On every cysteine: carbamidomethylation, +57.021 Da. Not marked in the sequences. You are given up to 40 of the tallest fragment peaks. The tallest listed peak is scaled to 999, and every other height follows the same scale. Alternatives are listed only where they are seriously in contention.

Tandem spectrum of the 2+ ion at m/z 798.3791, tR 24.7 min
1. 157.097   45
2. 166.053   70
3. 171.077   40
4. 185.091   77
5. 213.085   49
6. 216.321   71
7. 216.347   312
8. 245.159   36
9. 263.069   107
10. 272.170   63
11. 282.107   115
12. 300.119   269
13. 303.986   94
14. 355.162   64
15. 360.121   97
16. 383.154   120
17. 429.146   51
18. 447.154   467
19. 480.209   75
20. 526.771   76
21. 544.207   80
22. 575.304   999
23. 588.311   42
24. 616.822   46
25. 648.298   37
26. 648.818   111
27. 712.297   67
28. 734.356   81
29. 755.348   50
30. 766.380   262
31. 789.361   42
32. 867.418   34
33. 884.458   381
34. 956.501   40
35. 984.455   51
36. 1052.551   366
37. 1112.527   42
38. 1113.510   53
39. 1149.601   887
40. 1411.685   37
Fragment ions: {"y2": 272.170, "y5": 588.311, "y8": 884.458, "y10": 1052.551, "y11": 1149.601, "y11(2+)": 575.304, "y12(2+)": 648.818, "b2": 185.091, "b3": 300.119, "b4": 447.154, "b5": 544.207, "b7": 712.297, "y12-CH4SO(2+)": 616.822, "b3-H2O": 282.107, "b4-CH4SO": 383.154, "b4-H2O": 429.146, "b5-CH4SO": 480.209, "b7-CH4SO": 648.298, "a2": 157.097, "precursor-CH4SO(2+)": 766.380, "internal PD": 213.085, "internal DM[Oxidation]": 263.069, "internal PDM[Oxidation]": 360.121}
Interpretation: SPDM[Oxidation]PPAPAQQSTPR
How sure: 0.99
Share of listed intensity explained: 80%
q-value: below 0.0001
Species: Bos taurus
Neutral mass: 1594.744 Da
Stretches of unproven order: S1-P2, P6-A7, P8-Q10, Q11-T13, P14-R15

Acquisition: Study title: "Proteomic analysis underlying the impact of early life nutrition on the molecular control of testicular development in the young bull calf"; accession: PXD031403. The sample analysed here came from Bos taurus. The sample: material: testes parenchyma. Proteins were cut into peptides with trypsin. MS instrument: Q Exactive | fragmentation: HCD.